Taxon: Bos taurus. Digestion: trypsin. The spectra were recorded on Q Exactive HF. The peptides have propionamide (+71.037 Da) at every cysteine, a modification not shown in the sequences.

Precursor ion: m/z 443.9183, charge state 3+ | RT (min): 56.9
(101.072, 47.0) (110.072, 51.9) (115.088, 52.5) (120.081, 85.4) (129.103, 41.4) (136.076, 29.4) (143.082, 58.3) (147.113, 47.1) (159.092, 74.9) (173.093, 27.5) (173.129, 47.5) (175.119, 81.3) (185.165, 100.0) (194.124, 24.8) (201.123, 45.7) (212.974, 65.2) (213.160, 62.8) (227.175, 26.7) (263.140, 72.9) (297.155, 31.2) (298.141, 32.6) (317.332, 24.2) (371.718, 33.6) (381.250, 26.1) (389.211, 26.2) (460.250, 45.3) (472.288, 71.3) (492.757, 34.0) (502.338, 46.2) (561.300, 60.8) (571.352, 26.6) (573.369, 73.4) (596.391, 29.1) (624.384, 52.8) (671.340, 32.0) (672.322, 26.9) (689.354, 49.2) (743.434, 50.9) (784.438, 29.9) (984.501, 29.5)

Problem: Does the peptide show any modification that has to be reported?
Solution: No reportable modification.

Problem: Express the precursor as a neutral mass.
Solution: A neutral mass of 1328.733 Da follows from (m/z − 1.00728) × 3.

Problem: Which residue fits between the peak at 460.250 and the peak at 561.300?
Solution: The peaks are 101.050 apart, matching threonine (T) with residue mass 101.048.

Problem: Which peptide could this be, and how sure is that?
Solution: LVESVIQTAVDR (99%)

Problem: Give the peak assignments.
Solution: 185.165 -> a_2, 175.119 -> y_1, 213.160 -> b_2, 561.300 -> y_5, 689.354 -> y_6, 101.072 -> imm Q, 460.250 -> y_4, 671.340 -> y_6-H2O, 784.438 -> y_7-H2O, 672.322 -> y_6-NH3, 389.211 -> y_3

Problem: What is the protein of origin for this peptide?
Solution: A-kinase anchoring protein 12 (AKAP12, A0A3Q1MSB2), residues 1512 to 1523.

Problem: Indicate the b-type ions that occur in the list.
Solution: b2.

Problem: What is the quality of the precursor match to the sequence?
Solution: Error in ppm: +2.3 (calculated m/z 443.9173).

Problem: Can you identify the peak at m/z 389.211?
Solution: The signal at m/z 389.211 corresponds to y_3, namely the last 3 residues (VDR), charge 1+.